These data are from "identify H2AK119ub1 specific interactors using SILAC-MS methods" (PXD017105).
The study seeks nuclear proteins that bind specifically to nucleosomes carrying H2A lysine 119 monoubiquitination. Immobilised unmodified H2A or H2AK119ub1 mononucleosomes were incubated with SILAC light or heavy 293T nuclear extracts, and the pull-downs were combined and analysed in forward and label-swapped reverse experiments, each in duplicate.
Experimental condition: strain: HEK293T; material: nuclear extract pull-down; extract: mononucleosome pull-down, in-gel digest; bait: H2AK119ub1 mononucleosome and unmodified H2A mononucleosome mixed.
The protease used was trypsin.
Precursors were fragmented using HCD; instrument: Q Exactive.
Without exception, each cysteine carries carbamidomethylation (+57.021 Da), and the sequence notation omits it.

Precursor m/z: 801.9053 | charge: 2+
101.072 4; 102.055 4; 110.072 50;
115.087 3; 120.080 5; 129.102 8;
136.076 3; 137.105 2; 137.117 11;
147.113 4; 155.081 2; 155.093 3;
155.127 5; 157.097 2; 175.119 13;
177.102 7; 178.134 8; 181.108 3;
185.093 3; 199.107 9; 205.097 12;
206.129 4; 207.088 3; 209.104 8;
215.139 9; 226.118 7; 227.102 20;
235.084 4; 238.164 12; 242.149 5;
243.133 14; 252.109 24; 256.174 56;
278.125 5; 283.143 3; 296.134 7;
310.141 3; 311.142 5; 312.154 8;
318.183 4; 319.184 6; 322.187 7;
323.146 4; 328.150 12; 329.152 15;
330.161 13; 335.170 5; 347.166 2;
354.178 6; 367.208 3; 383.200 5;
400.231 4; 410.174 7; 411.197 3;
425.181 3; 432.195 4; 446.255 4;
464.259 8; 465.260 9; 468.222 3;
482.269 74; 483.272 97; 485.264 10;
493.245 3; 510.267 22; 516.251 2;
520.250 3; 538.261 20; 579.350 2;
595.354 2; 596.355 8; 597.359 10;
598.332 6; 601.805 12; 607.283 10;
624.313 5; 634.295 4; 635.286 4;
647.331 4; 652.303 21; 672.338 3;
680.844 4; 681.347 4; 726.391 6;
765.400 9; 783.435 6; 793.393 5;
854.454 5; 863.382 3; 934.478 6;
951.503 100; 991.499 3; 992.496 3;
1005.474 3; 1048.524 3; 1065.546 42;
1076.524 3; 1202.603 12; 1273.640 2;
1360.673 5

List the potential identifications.
LESAHNPQQIYFR [0.99]

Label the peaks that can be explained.
951.503 y7, 110.072 H immonium, 1065.546 y8, 510.267 a5, 652.303 b6, 538.261 b5, 243.133 b2, 175.119 y1, 1202.603 y9, 601.805 y9++, 215.139 a2, 312.154 b3-H2O, 296.134 internal-SAH, 322.187 y2, 598.332 y4, 354.178 internal-PQQ, 726.391 y5, 934.478 y7-NH3, 120.080 F immonium, 854.454 y6, 1360.673 y11, 793.393 parent-NH3++, 278.125 internal-SAH-H2O, 624.313 a6, 101.072 Q immonium, 681.347 y11++ 13C, 323.146 internal-AHN, 634.295 b6-H2O, 680.844 y11++, 102.055 E immonium, 1048.524 y8-NH3, 136.076 Y immonium, 468.222 y3-NH3, 520.250 b5-H2O, 1005.474 b9, 1273.640 y10

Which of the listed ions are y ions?
y1, y2, y4, y5, y6, y7, y8, y9, y10 and y11.

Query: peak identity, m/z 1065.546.
It is y8 at m/z 1065.546: the last 8 residues (NPQQIYFR), charge 1+.

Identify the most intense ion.
Ion y7 is the peak at m/z 951.503: the last 7 residues (PQQIYFR), charge 1+.